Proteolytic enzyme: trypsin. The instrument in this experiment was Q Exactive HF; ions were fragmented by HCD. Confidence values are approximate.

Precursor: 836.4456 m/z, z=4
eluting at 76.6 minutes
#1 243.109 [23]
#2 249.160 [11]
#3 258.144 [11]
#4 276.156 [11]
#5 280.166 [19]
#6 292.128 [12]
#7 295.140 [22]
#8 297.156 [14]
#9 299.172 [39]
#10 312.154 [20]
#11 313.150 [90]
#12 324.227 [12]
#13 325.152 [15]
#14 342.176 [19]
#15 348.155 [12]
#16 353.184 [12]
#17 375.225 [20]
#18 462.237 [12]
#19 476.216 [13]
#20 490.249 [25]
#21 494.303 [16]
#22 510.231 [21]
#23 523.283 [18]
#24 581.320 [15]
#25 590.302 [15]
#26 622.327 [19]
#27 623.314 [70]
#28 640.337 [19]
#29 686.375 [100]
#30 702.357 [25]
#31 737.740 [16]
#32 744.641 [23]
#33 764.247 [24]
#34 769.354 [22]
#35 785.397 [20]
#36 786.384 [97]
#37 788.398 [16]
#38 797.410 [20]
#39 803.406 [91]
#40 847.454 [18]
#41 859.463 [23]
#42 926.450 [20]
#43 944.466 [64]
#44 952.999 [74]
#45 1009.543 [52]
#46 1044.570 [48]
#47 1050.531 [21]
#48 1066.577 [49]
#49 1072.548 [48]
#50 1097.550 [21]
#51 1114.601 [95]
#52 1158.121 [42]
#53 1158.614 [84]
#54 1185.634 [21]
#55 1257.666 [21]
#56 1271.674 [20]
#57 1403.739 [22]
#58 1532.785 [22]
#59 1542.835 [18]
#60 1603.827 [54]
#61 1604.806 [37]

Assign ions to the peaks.
276.156 is y2 +EK, 375.225 is y3 +V, 490.249 is y4 +D, 686.375 is y6 +PV, 944.466 is y8 +EE, 1072.548 is y9 +K, 1185.634 is y10 +L, 1403.739 is y12 +FA, 1532.785 is y13 +E, 1603.827 is y14 +A, 952.999 is y17++ +STI, 1009.543 is y18++ +L, 1114.601 is y20++ +PL, 1158.121 is y21++ +S, 847.454 is y23+++ +PQ, 243.109 is b2 +QN, 342.176 is b3 +V, 640.337 is b6 +QGL, 803.406 is b7 +Y, 258.144 is y2-H2O, 797.410 is y7-H2O, 926.450 is y8-H2O, 325.152 is b3-NH3, 510.231 is b5-NH3, 622.327 is b6-H2O, 623.314 is b6-NH3, 785.397 is b7-H2O, 786.384 is b7-NH3, 1097.550 is b10-H2O, 295.140 is internal PQS-H2O, 299.172 is internal QGL, 312.154 is internal PVD, 313.150 is internal PQS, 324.227 is internal PLL, 348.155 is internal AEF, 462.237 is internal QGLY, 476.216 is internal YPQS, 1158.614 is y21++ iso1

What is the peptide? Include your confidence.
QNVQGLYPQSPLLSTIAEFALKEEPVDVEK, 99%

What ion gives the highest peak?
The ion at m/z 686.375 is y6, corresponding to the last 6 residues (PVDVEK), charge 1+.

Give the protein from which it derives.
Putative HERC2-like protein 3 (HERC2P3, Q9BVR0), residues 351 to 380 (not unique: other genes encoding it, 1).

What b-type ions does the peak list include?
b2, b3, b6 and b7.

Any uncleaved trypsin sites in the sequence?
Missed after K22; count 1.